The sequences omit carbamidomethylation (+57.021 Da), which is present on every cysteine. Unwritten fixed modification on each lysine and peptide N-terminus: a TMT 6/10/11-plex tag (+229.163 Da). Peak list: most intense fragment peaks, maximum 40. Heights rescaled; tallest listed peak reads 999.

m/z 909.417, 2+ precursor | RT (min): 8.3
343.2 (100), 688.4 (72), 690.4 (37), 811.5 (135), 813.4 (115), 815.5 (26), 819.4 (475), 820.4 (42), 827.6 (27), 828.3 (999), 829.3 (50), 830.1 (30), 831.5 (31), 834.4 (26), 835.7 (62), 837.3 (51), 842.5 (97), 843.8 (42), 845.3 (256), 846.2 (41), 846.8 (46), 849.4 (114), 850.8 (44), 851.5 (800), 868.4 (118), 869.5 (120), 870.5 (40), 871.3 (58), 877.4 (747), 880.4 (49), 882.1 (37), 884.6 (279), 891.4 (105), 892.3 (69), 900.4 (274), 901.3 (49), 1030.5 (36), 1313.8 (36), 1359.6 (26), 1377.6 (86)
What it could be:
1) M(+15.99)ELAGSNTTASS(+79.97)PAR | 0.65
2) M(+15.99)ELAGSNTTAS(+79.97)SPAR | 0.10
3) M(+15.99)ELAGSNT(+79.97)TASSPAR | 0.05
4) M(+15.99)ELAGSNTT(+79.97)ASSPAR | 0.05
Source protein: Bromodomain adjacent to zinc finger domain protein 2A (BAZ2A, Q9UIF9)
Protein's organism: Homo sapiens
Explained peaks for the leading candidate: y3 (343.2); b4 (690.4); b6 (834.4); precursor-H2O(2+) (900.4); y11-H3PO4 (1030.5); b12-H3PO4 (1377.6)

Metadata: Material from Homo sapiens was analysed. Sample conditions: strain: HEK293T; material: cells; extract: phosphopeptide enrichment (Fe-NTA); fraction: 5. Peptides were generated by digestion with trypsin. Acquisition details: instrument Orbitrap Fusion Lumos, fragmentation CID. Fragments were measured at unit resolution, so match them within 0.5 m/z.